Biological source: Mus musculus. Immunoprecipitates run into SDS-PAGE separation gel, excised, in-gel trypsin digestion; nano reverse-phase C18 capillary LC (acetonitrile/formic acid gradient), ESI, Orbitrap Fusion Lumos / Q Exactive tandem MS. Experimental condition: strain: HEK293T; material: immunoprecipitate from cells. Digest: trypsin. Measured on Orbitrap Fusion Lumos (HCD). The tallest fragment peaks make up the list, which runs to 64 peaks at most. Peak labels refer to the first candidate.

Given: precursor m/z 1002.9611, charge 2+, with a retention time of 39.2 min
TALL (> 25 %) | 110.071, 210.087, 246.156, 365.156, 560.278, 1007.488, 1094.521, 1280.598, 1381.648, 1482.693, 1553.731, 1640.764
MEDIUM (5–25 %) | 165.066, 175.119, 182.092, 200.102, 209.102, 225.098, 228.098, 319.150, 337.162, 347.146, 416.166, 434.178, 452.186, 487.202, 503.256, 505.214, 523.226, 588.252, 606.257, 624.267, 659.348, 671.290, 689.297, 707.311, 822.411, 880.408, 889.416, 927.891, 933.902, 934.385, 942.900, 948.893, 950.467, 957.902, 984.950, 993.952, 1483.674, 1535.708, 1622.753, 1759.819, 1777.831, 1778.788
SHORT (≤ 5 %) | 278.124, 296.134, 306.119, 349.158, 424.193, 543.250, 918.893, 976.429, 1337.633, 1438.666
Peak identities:
immonium H 110.071
y1 175.119
a2 200.102
AH internal 209.102
b2-18 210.087
HS internal 225.098
b2 228.098
y2 246.156
AHS-18 internal 278.124
AHS internal 296.134
a3 337.162
b3-18 347.146
b3 365.156
a4 424.193
b4-18 434.178
b4 452.186
y5 503.256
b5-18 505.214
b5 523.226
y6-17 543.250
y6 560.278
b6-18 606.257
b6 624.267
y7 659.348
b7-18 707.311
y8 822.411
y17-18^2+ 880.408
y17^2+ 889.416
y9 950.467
p-18^2+ 993.952
y10 1007.488
y11 1094.521
y12 1280.598
y13 1381.648
y14 1482.693
y15-18 1535.708
y15 1553.731
y16-18 1622.753
y16 1640.764
y17-18 1759.819
y17 1777.831
Peptide: [Acetyl]-NAHSATTWSGQYVGGAEAR (90%)
PTMs: acetylation on the N-terminus; Chemical formula: C85H125N27O30; Error: -0.5 ppm; Intensity explained: 85%; Protein: Streptavidin (P22629); Observed mass: 2003.908 Da; Residues the ladder does not order: N1-A2, G15-E17